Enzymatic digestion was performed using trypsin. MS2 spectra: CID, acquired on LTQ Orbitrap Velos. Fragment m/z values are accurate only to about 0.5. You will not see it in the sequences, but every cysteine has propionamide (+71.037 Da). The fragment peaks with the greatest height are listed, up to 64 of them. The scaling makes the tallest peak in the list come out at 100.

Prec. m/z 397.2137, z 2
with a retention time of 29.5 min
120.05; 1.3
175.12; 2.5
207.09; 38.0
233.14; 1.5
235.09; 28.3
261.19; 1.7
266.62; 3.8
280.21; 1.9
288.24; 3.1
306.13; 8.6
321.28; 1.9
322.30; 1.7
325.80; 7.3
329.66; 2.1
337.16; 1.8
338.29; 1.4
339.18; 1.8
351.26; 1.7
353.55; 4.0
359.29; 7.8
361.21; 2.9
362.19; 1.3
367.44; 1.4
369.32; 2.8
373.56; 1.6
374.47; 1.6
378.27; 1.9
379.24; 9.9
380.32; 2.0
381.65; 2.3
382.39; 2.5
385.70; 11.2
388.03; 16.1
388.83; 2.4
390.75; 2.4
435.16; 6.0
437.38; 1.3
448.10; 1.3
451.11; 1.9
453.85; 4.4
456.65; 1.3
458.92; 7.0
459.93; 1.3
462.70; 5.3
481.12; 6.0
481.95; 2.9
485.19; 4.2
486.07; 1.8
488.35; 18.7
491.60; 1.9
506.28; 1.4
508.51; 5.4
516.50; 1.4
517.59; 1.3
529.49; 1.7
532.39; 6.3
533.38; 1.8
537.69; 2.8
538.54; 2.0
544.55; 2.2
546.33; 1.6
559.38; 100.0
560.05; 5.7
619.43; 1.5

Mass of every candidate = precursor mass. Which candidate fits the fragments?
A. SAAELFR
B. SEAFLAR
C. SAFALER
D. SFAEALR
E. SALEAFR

The answer is SFAEALR, option D. Matches (b and y ions) = 6 for A, 7 for B, 5 for C, 12 for D and 5 for E.

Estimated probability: 99%
Fragment ions: 175.12 -> y1, 359.29 -> y3, 488.35 -> y4, 559.38 -> y5, 235.09 -> b2, 306.13 -> b3, 435.16 -> b4, 207.09 -> a2, 388.03 -> prec-H2O++